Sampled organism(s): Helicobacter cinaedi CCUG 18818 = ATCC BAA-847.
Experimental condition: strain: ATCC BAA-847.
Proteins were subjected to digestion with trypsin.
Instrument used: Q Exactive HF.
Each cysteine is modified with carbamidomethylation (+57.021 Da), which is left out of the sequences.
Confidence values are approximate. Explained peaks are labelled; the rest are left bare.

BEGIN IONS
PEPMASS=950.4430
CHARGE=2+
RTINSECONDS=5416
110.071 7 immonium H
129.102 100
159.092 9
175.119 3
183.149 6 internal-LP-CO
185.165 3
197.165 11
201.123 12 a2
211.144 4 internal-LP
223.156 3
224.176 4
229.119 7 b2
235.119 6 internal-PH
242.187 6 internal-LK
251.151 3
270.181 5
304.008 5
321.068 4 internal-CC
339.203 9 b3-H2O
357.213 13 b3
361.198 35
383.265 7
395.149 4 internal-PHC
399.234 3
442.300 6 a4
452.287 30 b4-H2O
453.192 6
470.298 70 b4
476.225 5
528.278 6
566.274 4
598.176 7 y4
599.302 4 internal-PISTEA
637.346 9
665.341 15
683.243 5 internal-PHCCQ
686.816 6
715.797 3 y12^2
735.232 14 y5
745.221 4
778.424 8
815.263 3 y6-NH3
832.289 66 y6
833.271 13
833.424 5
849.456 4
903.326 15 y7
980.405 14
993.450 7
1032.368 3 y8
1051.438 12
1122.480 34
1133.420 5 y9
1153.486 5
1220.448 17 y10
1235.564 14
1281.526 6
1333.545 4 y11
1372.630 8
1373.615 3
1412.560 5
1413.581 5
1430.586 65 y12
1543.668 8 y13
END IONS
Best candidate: DLKLPISTEAPHCCQM
ID confidence: 0.99
Calculated mass: 1898.8689 Da
Explained intensity: 51%
Bonds covered: 11 of 15
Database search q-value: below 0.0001
Precursor neutral mass: 1898.871 Da